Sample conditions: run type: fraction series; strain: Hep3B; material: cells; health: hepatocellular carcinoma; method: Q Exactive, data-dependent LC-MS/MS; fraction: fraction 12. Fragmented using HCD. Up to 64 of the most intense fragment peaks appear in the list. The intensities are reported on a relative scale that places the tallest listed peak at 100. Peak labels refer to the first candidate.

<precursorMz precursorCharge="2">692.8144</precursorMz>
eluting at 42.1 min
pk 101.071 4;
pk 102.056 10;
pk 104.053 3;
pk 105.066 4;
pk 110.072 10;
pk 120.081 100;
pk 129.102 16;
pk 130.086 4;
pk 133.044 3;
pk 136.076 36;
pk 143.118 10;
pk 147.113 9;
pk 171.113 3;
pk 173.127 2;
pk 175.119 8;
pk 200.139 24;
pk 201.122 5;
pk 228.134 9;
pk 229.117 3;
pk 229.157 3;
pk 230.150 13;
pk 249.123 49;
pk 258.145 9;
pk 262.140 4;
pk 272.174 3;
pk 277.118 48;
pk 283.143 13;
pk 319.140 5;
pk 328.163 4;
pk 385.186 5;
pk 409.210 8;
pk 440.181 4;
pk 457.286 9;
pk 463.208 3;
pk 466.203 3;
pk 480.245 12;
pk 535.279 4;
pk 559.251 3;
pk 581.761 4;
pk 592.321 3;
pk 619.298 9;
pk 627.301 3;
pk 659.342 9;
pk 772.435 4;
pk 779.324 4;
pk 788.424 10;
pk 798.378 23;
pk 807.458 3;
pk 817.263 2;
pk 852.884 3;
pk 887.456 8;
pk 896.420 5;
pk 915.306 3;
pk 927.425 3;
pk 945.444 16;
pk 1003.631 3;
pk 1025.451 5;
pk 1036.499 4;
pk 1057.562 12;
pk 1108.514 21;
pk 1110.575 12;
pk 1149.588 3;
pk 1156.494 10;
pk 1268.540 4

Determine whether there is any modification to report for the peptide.
The answer is no.

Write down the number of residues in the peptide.
11 residues in total.

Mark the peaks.
Imm-F: 120.081
a_2: 249.123
b_2: 277.118
Imm-Y: 136.076
y_7: 798.378
y_9: 1108.514
y_1-H2O: 129.102
y_8: 945.444
y_4: 480.245
Imm-E: 102.056
y_1: 147.113
y_3: 409.210
FGN internal: 319.140
y_2: 262.140
y_1-NH3: 130.086
b_3: 440.181

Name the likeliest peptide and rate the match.
FEYFGNFAFDK
ID confidence: very high